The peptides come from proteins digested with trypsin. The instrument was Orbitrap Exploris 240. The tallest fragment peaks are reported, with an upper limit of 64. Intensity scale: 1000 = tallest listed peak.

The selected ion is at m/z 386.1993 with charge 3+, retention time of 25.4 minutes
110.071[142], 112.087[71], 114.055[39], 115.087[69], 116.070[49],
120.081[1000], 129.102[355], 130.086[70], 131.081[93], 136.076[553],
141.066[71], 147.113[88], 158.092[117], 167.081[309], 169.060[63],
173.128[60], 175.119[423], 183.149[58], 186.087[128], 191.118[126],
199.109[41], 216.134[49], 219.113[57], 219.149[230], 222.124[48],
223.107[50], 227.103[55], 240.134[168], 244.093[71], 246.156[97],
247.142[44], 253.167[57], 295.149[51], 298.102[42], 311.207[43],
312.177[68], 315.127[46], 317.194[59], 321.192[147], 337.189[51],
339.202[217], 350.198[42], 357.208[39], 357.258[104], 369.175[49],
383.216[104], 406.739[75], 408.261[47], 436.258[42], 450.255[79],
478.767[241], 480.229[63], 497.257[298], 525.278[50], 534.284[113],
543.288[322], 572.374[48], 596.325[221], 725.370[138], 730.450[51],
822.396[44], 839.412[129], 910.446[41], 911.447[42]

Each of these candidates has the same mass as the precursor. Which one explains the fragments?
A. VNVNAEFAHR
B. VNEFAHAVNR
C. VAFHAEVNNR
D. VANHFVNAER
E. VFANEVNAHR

E, that is, VFANEVNAHR. How many b and y ions does each candidate match? 3 for A, 2 for B, 2 for C, 1 for D and 9 for E.

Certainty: 0.99
Ion assignments: imm(H) at 110.071; imm(R-NH3) at 112.087; imm(F) at 120.081; y1-NH3 at 158.092; y1 at 175.119; a2 at 219.149; b2 at 247.142; y2-NH3 at 295.149; y2 at 312.177; int. ANE at 315.127; y3 at 383.216; y4-NH3 at 480.229; y4 at 497.257; y5 at 596.325; y6 at 725.370; y7 at 839.412; y8 at 910.446; y8 M+1 at 911.447